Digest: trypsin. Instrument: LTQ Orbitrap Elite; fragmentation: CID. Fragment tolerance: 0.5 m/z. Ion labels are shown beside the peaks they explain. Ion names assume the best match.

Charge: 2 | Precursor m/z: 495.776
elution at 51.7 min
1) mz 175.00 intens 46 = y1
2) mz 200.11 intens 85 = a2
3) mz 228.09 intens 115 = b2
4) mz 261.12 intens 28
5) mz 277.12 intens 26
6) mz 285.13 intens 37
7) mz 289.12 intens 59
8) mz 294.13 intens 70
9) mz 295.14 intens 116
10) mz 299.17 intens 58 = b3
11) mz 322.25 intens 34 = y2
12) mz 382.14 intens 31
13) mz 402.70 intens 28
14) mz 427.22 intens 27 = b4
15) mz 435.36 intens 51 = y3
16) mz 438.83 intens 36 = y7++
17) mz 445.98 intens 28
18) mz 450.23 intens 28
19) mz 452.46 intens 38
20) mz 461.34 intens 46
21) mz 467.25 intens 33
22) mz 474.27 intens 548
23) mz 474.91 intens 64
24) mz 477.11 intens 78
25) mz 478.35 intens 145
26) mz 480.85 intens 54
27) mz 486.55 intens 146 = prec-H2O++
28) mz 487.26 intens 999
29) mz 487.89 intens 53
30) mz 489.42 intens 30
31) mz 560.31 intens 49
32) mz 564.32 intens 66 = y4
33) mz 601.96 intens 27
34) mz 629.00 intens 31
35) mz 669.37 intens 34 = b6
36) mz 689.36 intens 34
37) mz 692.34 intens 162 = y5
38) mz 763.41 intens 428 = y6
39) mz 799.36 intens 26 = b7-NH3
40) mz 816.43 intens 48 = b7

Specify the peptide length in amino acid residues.
Residues: 8.

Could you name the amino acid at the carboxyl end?
Arginine, i.e. R.

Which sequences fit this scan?
NLAQEIFR
Confidence: high, 99%

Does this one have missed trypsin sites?
None present.

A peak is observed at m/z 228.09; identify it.
m/z 228.09 represents b2, namely the first 2 residues (NL), charge 1+.

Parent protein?
Pilus assembly protein PilM (BAE27_14540, A0A1E7YUP9), residues 260 to 267.

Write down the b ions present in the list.
b2, b3, b4, b6 and b7.